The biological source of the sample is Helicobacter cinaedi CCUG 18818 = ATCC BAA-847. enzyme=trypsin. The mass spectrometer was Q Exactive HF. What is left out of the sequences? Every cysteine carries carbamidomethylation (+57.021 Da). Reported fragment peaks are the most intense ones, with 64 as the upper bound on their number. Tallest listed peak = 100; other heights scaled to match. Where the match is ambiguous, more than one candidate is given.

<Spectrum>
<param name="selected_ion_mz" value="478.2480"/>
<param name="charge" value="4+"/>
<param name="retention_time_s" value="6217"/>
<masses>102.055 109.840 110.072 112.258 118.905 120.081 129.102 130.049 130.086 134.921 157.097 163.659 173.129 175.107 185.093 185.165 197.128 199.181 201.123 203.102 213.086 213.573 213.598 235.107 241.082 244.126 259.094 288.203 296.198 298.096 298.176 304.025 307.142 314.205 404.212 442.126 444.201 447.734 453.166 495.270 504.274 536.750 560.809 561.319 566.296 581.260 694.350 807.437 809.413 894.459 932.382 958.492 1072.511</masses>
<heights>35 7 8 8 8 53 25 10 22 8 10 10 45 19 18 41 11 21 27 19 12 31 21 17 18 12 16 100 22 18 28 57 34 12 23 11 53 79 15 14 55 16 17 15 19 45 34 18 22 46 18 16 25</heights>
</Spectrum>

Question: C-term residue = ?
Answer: Lysine, symbol K.

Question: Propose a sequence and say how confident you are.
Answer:
* TTISEEEILSLLHHCK (prob. 0.99)

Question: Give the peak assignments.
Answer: 307.142 y2 +CK, 444.201 y3 +H, 581.260 y4 +H, 694.350 y5 +L, 807.437 y6 +L, 404.212 y6++, 894.459 y7 +S, 447.734 y7++, 504.274 y8++ +L, 560.809 y9++ +I, 203.102 b2 +TT, 129.102 y1-H2O, 130.086 y1-NH3, 495.270 y8-H2O++, 185.093 b2-H2O, 298.176 b3-H2O, 175.107 a2, 296.198 int. ILS-H2O, 314.205 int. ILS, 102.055 imm(E), 110.072 imm(H)

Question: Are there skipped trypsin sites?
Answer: None.

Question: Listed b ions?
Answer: b2.

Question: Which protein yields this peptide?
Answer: Oligoendopeptidase (pepF, A0AAI8QGY9), residues 198 to 213.

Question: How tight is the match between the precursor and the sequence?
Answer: Error +0.7 ppm vs. calculated m/z 478.2477.